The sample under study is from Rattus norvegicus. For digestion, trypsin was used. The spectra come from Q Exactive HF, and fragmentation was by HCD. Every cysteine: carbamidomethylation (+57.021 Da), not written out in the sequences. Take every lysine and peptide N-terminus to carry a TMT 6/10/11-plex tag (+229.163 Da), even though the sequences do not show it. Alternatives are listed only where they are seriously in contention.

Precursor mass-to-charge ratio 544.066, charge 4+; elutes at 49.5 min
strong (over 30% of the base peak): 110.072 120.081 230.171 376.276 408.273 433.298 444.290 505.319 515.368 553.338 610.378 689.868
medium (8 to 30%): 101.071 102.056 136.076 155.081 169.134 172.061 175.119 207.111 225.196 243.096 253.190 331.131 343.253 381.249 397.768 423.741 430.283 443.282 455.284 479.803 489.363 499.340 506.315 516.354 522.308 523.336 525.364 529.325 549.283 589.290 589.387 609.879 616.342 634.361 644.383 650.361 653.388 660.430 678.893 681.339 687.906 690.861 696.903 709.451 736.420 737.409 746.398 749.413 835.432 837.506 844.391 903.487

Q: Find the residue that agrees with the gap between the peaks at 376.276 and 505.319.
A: Between the peaks lies a gap of 129.043, matching glutamate (E), for which the residue mass is 129.043.

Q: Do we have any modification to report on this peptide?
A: No, none to report.

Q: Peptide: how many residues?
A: Residues: 12.

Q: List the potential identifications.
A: KIEEFLSSFEEK
Estimated probability: 0.99
Could also be: none

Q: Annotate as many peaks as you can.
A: 102.056 = E immonium, 120.081 = F immonium, 230.171 = cleaved tag, 376.276 = y1, 479.803 = b4^2, 505.319 = y2, 553.338 = b5^2, 609.879 = b6^2, 634.361 = y3, 687.906 = b8-18^2

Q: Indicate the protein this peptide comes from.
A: Nardilysin (Nrdc, P47245), residues 1005 to 1016.

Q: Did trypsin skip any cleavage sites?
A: The enzyme failed to cut after K1, giving a count of 1.

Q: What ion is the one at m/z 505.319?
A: At m/z 505.319 the ion is y2, which denotes the last 2 residues (EK), charge 1+.